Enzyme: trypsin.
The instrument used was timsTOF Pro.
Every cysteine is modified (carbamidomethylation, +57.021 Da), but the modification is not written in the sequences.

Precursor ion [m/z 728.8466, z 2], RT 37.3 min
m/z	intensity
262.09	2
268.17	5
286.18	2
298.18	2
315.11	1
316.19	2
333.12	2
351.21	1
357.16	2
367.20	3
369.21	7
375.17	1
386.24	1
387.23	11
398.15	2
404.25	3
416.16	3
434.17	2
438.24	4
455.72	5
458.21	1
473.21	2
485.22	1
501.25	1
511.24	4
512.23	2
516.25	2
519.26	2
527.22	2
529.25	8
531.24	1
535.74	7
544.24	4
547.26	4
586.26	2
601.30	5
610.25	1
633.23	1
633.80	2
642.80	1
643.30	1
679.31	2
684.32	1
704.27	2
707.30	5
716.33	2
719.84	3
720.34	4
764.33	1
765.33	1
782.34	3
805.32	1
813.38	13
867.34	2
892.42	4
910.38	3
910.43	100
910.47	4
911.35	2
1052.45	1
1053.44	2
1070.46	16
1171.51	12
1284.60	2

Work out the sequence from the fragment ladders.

Precursor m/z 728.8466, charge 2+, neutral mass 1455.679 Da.

Beginning at water plus a proton (19.018), read the y ions from the C-terminus:
y? 367.20: +348.18 = a gap, left open
y? 438.24: +71.04 = A
y? 601.30: +163.06 = Y
y? 716.33: +115.03 = D
y? 813.38: +97.05 = P
y? 910.43: +97.05 = P
y? 1070.46: +160.03 = C(+57.02)
y? 1171.51: +101.05 = T
y? 1284.60: +113.09 = L/I
From: last y ion; to: whole peptide (MH+); difference: 172.09 = a gap that may be A + T (this step gives no order)

b-ion ladder, read starting at the N-terminus, from a single proton (1.007):
b? 286.18: +285.17 = a gap, left open
b? 387.23: +101.05 = T
b? 547.26: +160.03 = C(+57.02)

The steps fix [gap 172.09]LTCPPDYA[gap 348.18], where a mass stands for residues that they leave open. Leu and Ile weigh the same, so both are written L.

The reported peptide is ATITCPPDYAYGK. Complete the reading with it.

The gap of 172.09 is AT, calculated 172.085.
The gap of 348.18 is YGK, calculated 348.180.
Calculated mass 1455.670 Da; observed 1455.679 Da.

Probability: 99%
Peak annotations: y3+ (367.20), y4+ (438.24), y5+ (601.30), y6+ (716.33), y7+ (813.38), y8+ (910.43), y8++ (455.72), y9+ (1070.46), y9++ (535.74), y10+ (1171.51), y10++ (586.26), y11+ (1284.60), y11++ (642.80), b3+ (286.18), b4+ (387.23), b5+ (547.26), y8-H2O+ (892.42), y9-H2O+ (1052.45), y9-NH3+ (1053.44), y9-NH3++ (527.22), y11-H2O++ (633.80), y12-H2O++ (684.32), b3-H2O+ (268.17), b4-H2O+ (369.21), b5-H2O+ (529.25), a5+ (519.26), precursor-H2O++ (719.84), int TC (262.09), int TIT-H2O (298.18), int TIT (316.19), int ITC-H2O (357.16), int ITC (375.17), int PPDY (473.21), int PPDYA (544.24), int PDYAY (610.25), int PPDYAY (707.30), y11++ M+1 (643.30), precursor-H2O++ M+1 (720.34)